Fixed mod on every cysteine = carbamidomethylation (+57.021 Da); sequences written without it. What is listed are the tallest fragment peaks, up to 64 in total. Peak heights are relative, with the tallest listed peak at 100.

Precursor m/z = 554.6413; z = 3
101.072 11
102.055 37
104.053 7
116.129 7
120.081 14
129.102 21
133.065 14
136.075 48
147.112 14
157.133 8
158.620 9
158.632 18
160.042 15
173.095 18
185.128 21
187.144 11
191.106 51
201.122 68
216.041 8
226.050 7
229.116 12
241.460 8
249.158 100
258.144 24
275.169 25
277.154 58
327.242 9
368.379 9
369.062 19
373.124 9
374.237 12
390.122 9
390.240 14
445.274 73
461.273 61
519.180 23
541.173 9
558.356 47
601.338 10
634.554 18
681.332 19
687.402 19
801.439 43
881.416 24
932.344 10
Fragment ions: 147.112 (y1), 275.169 (y2), 374.237 (y3), 445.274 (y4), 558.356 (y5), 687.402 (y6), 801.439 (y7), 277.154 (b2), 390.240 (b3), 461.273 (b4), 129.102 (y1-18), 258.144 (y2-17), 249.158 (a2), 157.133 (LA-28 internal), 185.128 (LA internal), 101.072 (imm. Q), 102.055 (imm. E), 136.075 (imm. Y)
ID: IYLAIESANELAVQK (firm)
Share of listed intensity explained: 59%
Bond coverage: 10 of 14
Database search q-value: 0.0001
Precursor neutral mass: 1660.902 Da
Order not shown by the fragments: I1-Y2, I5-A8

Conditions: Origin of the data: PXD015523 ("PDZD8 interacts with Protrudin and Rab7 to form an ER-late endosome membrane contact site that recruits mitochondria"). The sample under study is from Homo sapiens. The study identifies interaction partners of the ER protein PDZD8 and of Protrudin (ZFYVE27) to characterise an ER–late endosome membrane contact site. Endogenous proteins were immunoprecipitated from crosslinked HCT116 cells with anti-PDZD8 or anti-Protrudin antibodies, or without antibody as control, in three biological replicates each, and analysed by label-free mass spectrometry. DSP-crosslinked HCT116 lysates; antibody pull-down on protein G magnetic beads, on-column trypsin digestion, C18 StageTips; 50 cm PepMap column, 140 min gradient, Q Exactive Plus, data-dependent top-10 HCD; MaxQuant/Andromeda peak lists. The sample: strain: HCT116; material: cells; treatment: DSP crosslinking; extract: immunoprecipitation, on-bead tryptic digest. The peptides come from proteins digested with trypsin. MS used: Q Exactive Plus. The software merged each recognised isotope cluster into one peak at charge 1.